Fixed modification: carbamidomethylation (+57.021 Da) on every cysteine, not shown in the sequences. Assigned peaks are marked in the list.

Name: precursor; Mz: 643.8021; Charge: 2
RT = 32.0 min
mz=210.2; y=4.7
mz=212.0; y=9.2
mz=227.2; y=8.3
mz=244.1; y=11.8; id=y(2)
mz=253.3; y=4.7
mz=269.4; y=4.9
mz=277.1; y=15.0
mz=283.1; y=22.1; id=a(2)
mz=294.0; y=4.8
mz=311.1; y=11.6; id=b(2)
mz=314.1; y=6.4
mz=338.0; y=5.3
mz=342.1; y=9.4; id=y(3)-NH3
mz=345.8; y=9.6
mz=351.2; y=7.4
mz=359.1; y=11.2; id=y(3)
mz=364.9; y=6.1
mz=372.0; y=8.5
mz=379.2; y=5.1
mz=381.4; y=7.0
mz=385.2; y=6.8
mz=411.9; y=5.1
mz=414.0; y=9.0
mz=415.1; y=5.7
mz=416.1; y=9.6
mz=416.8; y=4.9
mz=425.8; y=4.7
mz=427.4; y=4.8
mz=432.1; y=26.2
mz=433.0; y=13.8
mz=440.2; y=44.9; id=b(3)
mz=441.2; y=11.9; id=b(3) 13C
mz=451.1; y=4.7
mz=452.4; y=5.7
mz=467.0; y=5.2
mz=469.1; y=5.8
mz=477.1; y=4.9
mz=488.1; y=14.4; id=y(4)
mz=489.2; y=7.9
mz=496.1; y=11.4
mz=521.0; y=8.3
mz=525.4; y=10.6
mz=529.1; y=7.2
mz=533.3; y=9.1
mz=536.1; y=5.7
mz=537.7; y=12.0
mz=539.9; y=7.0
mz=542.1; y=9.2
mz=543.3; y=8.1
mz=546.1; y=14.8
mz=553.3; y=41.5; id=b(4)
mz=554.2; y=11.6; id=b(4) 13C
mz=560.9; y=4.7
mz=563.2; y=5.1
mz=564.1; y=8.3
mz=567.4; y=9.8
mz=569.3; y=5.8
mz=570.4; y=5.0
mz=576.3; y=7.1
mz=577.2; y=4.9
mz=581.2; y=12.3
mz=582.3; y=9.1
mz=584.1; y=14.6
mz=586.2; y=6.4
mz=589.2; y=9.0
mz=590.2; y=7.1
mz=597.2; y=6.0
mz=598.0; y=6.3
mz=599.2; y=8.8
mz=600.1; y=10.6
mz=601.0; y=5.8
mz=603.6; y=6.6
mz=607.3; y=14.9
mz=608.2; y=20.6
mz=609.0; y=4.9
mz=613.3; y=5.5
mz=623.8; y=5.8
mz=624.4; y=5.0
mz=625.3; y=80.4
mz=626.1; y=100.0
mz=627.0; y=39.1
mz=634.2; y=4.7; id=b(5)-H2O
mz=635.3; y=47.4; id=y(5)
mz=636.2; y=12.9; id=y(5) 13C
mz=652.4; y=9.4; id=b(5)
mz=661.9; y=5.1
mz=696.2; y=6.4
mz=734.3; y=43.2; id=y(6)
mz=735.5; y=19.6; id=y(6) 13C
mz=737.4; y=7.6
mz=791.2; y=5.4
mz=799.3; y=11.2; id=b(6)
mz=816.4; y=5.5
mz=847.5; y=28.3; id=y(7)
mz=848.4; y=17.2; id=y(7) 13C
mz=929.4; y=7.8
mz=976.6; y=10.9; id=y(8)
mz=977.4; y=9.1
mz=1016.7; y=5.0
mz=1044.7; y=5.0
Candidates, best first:
1) M[+31.9898]FEIVFEDPK | 90%
Modifications: dioxidation on M1 | Molecular formula: C59H87N11O19S | Mass error: -0.3 ppm | Explained intensity: 32% | Cleavages seen: 7 of 9 | Source protein: Bifunctional glutamate/proline--tRNA ligase (EPRS1, P07814) | Organism: Homo sapiens | Measured neutral mass: 1285.590 Da

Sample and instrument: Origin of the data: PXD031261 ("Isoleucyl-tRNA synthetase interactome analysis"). Organism of origin: Homo sapiens. The study maps the interactome of isoleucyl-tRNA synthetase (IARS1/IleRS) to see how it associates with the multi-synthetase complex and other proteins. Flag-tagged wild-type IleRS, a C-terminal-deleted IleRS and the UNE-I domain alone were expressed in HEK293T cells and affinity-purified for mass spectrometry. Conditions of this sample: strain: HEK293T; material: cells; extract: anti-Flag affinity purification eluate, in-gel tryptic digest. The proteins were cleaved with trypsin. The spectra come from Orbitrap Fusion Lumos, and fragmentation was by CID. Fragments were measured at unit resolution, so match them within 0.5 m/z.